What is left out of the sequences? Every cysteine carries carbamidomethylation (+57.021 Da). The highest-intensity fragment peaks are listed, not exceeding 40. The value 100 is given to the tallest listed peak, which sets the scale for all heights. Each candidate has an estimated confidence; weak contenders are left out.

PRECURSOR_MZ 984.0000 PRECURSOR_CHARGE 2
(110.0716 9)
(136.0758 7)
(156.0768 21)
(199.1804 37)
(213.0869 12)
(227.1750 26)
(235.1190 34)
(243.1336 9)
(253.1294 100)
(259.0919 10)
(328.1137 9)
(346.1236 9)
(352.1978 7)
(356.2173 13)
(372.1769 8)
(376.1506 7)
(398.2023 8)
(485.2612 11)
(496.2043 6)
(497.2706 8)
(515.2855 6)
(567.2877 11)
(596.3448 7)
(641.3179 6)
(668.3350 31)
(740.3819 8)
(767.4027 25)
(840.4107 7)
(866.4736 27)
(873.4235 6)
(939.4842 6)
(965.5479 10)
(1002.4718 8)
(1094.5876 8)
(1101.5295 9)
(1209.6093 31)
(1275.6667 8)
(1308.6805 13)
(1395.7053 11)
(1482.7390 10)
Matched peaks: 110.0716 is immonium H, 156.0768 is y1, 199.1804 is a2, 227.1750 is b2, 235.1190 is y2-H2O, 243.1336 is int IE, 253.1294 is y2, 259.0919 is int EE, 328.1137 is int EES-H2O, 346.1236 is int EES, 352.1978 is y3, 356.2173 is b3, 372.1769 is int IEE, 485.2612 is b4, 567.2877 is y5, 641.3179 is b6-H2O, 668.3350 is y6, 740.3819 is b7-H2O, 767.4027 is y7, 866.4736 is y8, 873.4235 is b8, 965.5479 is y9, 1002.4718 is b9, 1094.5876 is y10, 1101.5295 is b10, 1209.6093 is y11, 1308.6805 is y12, 1395.7053 is y13, 1482.7390 is y14
Putative peptide: LIEESSVDEVVVTNTVPH
Probability: 99%
Modified residues: none
Chemical formula: C85H139N21O32
Calculated mass: 1965.9895 Da
Precursor mass error: -2.1 ppm
Cleavages seen: 15 of 17
Source protein: Phosphoribosyl pyrophosphate synthase-associated protein 1 (PRPSAP1, Q14558)
Taxon: Homo sapiens
Observed mass: 1965.985 Da

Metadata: The specimen is from Homo sapiens. Peptide fragmentation: HCD.